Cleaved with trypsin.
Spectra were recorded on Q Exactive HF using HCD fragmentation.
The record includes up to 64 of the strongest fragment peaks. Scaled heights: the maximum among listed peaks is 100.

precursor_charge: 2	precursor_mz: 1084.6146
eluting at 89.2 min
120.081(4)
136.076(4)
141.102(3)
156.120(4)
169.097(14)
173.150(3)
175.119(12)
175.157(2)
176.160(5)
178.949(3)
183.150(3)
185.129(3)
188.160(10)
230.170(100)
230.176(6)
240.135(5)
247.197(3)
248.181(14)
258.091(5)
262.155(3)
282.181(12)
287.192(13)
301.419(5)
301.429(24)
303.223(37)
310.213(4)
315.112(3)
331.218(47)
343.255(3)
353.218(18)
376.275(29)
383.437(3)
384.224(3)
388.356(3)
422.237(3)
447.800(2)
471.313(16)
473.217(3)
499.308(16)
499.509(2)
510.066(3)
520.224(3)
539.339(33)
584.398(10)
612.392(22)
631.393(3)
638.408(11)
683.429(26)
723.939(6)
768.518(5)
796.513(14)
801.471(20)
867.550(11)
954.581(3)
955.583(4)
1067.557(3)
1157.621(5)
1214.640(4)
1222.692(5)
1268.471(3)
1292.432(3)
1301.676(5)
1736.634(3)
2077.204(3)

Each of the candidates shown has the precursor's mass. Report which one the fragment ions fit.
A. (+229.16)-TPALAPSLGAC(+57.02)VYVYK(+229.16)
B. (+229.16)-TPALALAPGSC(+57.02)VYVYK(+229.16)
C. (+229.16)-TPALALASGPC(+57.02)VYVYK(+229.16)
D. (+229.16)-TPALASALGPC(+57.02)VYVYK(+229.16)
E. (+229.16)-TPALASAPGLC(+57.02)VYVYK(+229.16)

Option: C; peptide: (+229.16)-TPALALASGPC(+57.02)VYVYK(+229.16).

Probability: 99%
Peak assignments: {"376.275": "y1", "539.339": "y2", "638.408": "y3", "801.471": "y4", "1157.621": "y7", "1214.640": "y8", "1301.676": "y9", "331.218": "b1", "499.308": "b3", "612.392": "b4", "683.429": "b5", "796.513": "b6", "867.550": "b7", "954.581": "b8", "303.223": "a1", "471.313": "a3", "584.398": "a4", "768.518": "a6", "141.102": "internal-PA-CO", "169.097": "internal-PA", "185.129": "internal-AL", "258.091": "internal-PC(+57.02)", "282.181": "internal-PAL", "315.112": "internal-GPC(+57.02)", "353.218": "internal-PALA", "520.224": "internal-PC(+57.02)VY", "136.076": "Y immonium", "230.170": "whole tag"}